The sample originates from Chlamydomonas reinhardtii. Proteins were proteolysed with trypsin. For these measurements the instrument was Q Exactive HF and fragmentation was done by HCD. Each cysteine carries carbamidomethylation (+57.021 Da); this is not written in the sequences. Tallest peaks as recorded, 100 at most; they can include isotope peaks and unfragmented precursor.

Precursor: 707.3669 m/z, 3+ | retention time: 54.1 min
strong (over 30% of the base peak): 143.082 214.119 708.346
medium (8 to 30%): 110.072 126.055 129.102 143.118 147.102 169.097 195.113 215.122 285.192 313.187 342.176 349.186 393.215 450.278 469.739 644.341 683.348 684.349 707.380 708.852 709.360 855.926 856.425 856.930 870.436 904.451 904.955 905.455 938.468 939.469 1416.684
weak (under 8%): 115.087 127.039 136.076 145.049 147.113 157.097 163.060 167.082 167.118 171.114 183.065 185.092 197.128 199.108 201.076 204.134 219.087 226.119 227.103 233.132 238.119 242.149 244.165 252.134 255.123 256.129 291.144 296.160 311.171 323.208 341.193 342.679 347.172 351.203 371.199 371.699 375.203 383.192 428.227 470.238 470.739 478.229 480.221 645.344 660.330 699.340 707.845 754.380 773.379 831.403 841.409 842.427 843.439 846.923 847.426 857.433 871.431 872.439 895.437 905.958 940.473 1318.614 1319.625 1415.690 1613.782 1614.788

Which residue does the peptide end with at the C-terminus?
Residue: lysine (K).

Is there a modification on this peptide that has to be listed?
No modification to report.

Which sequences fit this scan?
AAAVPPPTPPGPEPSAPSASHGK
Reliability: 99%
Close rivals: none close

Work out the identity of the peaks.
immonium H = 110.07, a(2) = 115.09, y(1)-H2O = 129.10, b(2) = 143.08, internal-AV-CO = 143.12, y(1) = 147.11, internal-PS-CO = 157.10, internal-PS-H2O = 167.08, internal-PP-CO = 167.12, internal-AP = 169.10, internal-AV = 171.11, internal-PS = 185.09, internal-PP = 195.11, internal-VP = 197.13, internal-PT = 199.11, y(2) = 204.13, b(3) = 214.12, b(3) isotope = 215.12, internal-PE = 227.10, internal-PSA-H2O = 238.12, internal-AAV = 242.15, internal-PPG = 252.13, internal-PSA = 256.13, a(4) = 285.19, internal-PPT = 296.16, b(4) = 313.19, y(3) = 341.19, y(7)++ = 342.18, y(7)++ isotope = 342.68, internal-PPGP = 349.19, internal-PPPT = 393.22, y(4) = 428.23, y(10)++ = 469.74, y(10)++ isotope = 470.24, y(10)++ 2nd isotope = 470.74, internal-PPGPE = 478.23, internal-PSASH = 480.22, y(7) = 683.35, y(7) isotope = 684.35, y(15)-H2O++ = 699.34, y(8) = 754.38, y(9) = 841.41, y(18)-H2O++ = 846.92, y(18)-H2O++ isotope = 847.43, y(18)++ = 855.93, y(18)++ isotope = 856.43, y(18)++ 2nd isotope = 856.93, y(18)++ 3rd isotope = 857.43, y(19)-H2O++ = 895.44, y(19)++ = 904.45, y(19)++ isotope = 904.96, y(19)++ 2nd isotope = 905.46, y(19)++ 3rd isotope = 905.96, y(10) = 938.47, y(10) isotope = 939.47, y(10) 2nd isotope = 940.47, y(15) = 1415.69, y(15) isotope = 1416.68, y(17) = 1613.78, y(17) isotope = 1614.79